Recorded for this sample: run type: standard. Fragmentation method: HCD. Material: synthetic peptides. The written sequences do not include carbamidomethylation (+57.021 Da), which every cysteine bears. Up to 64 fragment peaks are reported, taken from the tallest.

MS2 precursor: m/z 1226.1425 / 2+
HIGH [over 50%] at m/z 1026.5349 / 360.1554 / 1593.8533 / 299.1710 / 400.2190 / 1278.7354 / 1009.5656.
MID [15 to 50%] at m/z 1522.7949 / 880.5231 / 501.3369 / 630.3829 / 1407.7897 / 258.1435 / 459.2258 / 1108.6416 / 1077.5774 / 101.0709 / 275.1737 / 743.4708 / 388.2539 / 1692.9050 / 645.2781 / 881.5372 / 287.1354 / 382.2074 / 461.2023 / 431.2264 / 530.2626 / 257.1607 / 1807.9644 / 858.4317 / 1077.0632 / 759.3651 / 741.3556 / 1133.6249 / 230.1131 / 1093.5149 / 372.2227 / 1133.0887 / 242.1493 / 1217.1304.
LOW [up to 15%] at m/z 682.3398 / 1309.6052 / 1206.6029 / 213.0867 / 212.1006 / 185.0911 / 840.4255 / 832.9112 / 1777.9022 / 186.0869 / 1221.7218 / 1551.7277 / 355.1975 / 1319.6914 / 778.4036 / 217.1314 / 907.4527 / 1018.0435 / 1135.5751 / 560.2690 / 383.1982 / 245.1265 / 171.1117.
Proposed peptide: LGQTPFDVADEGLVEHLELLQK
Certainty: 0.99
Mods: none | Calculated monoisotopic mass: 2450.2693 Da | Mass error: +0.5 ppm | Explained intensity: 79% | Backbone bonds with an ion: 18 of 21 | Stretches of unproven order: L1-G2, P5-F6, Q21-K22
Annotated peaks: 275.1737 is y2; 388.2539 is y3; 501.3369 is y4; 630.3829 is y5; 743.4708 is y6; 880.5231 is y7; 1009.5656 is y8; 1108.6416 is y9; 1221.7218 is y10; 1278.7354 is y11; 1407.7897 is y12; 1522.7949 is y13; 1593.8533 is y14; 1692.9050 is y15; 1807.9644 is y16; 1026.5349 is y18++; 1077.0632 is y19++; 171.1117 is b2; 299.1710 is b3; 400.2190 is b4; 759.3651 is b7; 858.4317 is b8; 257.1607 is y2-H2O; 258.1435 is y2-NH3; 382.2074 is b4-H2O; 383.1982 is b4-NH3; 741.3556 is b7-H2O; 840.4255 is b8-H2O; 372.2227 is a4; 1217.1304 is p-H2O++; 186.0869 is int GQ; 212.1006 is int QT-H2O; 217.1314 is int PF-CO; 230.1131 is int QT; 242.1493 is int LQ; 245.1265 is int PF; 287.1354 is int GQT; 360.1554 is int PFD; 459.2258 is int PFDV; 461.2023 is int TPFD; 530.2626 is int PFDVA; 101.0709 is Q immonium